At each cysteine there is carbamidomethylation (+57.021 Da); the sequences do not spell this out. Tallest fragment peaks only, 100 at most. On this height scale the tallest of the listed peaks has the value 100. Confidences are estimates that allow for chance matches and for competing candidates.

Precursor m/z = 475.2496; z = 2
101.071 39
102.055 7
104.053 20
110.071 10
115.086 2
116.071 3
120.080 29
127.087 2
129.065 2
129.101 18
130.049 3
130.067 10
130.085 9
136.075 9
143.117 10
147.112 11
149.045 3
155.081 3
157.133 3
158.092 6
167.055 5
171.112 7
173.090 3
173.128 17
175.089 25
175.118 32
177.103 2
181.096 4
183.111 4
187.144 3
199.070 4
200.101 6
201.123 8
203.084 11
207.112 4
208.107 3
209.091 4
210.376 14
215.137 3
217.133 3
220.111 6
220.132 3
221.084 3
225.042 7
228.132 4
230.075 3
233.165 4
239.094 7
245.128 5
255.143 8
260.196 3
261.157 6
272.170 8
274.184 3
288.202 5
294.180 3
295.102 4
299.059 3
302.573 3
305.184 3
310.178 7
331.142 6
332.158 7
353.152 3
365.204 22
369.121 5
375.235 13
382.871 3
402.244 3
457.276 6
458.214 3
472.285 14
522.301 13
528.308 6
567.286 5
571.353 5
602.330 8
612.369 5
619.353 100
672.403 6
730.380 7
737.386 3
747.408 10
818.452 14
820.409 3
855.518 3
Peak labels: 175.118 y1 +R, 288.202 y2 +L, 375.235 y3 +S, 522.301 y4 +F, 619.353 y5 +P, 310.178 y5^2, 747.408 y6 +Q, 818.452 y7 +A, 203.084 b2 +MA, 331.142 b3 +Q, 158.092 y1-NH3, 602.330 y5-NH3, 730.380 y6-NH3, 365.204 y6-H2O^2, 175.089 a2, 173.128 SL-CO internal, 183.111 SL-H2O internal, 200.101 AQ internal, 201.123 SL internal, 217.133 PF-CO internal, 245.128 PF internal, 332.158 PFS internal, 101.071 Imm-Q, 104.053 Imm-M, 120.080 Imm-F
Sequence: MAQPFSLR 0.99
PTMs: none
Molecular formula: C42H68N12O11S
Calculated monoisotopic mass: 948.4851 Da
Mass error: -0.5 ppm
Matched intensity: 57%
Bond coverage: 7 of 7
Observed mass: 948.485 Da
Order taken from the database: none

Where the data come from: Enzymatic digestion was performed using trypsin. Run on Q Exactive HF-X.